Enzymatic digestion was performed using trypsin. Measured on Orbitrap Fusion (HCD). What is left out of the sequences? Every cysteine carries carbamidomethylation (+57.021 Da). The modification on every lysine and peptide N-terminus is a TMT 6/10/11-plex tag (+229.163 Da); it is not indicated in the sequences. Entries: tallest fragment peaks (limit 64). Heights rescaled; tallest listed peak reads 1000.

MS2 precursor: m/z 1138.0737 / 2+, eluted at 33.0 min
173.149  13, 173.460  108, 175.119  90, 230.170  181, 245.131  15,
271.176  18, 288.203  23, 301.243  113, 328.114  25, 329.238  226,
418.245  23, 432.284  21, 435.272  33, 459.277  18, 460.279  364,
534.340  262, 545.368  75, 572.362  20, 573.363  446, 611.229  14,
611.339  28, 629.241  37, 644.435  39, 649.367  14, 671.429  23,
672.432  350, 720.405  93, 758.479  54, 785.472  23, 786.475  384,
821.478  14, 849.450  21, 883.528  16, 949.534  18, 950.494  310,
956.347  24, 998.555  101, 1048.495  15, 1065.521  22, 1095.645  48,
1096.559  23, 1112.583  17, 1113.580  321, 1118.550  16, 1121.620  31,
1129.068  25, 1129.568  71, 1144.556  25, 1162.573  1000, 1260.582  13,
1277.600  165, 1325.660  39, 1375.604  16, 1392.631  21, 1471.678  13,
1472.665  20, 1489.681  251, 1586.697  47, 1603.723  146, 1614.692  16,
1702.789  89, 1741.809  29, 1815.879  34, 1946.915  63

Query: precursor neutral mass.
That works out to 2274.133 Da: (m/z − 1.00728) × 2.

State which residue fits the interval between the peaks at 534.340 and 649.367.
A gap of 115.027 fits aspartate (D), residue mass 115.027.

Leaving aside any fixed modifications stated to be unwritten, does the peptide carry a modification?
No, there is none to report.

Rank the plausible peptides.
VMLVNPDDPDTEADVFLR
Certainty: confident, 99%
Close rivals: none

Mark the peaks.
y10+ at 1162.57 | b3+ at 573.36 | b5+ at 786.48 | b2+ at 460.28 | b4+ at 672.43 | b8+ at 1113.58 | y8+ at 950.49 | y4+ at 534.34 | y13+ at 1489.68 | b1+ at 329.24 | intact tag at 230.17 | y11+ at 1277.60 | y14+ at 1603.72 | a1+ at 301.24 | b7+ at 998.56 | y6+ at 720.41 | y1+ at 175.12 | y15+ at 1702.79 | a3+ at 545.37 | p-NH3++ at 1129.57 | y17+ at 1946.92 | a5+ at 758.48 | y14-NH3+ at 1586.70 | a4+ at 644.44 | b10+ at 1325.66 | int. PDTEAD at 629.24 | y16+ at 1815.88 | y3+ at 435.27 | b14+ at 1741.81 | int. PDD at 328.11 | y10-H2O+ at 1144.56 | p-H2O++ at 1129.07 | y3-NH3+ at 418.25 | b8-NH3+ at 1096.56 | y2+ at 288.20 | y9+ at 1065.52 | y12+ at 1392.63 | a2+ at 432.28 | y7+ at 849.45 | y13-NH3+ at 1472.67 | y2-NH3+ at 271.18 | y12-NH3+ at 1375.60 | b6+ at 883.53 | y9-NH3+ at 1048.50 | int. ML at 245.13 | y5+ at 649.37 | y13-H2O+ at 1471.68 | y11-NH3+ at 1260.58

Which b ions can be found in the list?
b1, b2, b3, b4, b5, b6, b7, b8, b10 and b14.

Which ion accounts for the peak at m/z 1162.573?
The ion observed at m/z 1162.573 is y10+. It represents the last 10 residues (PDTEADVFLR), charge 1+.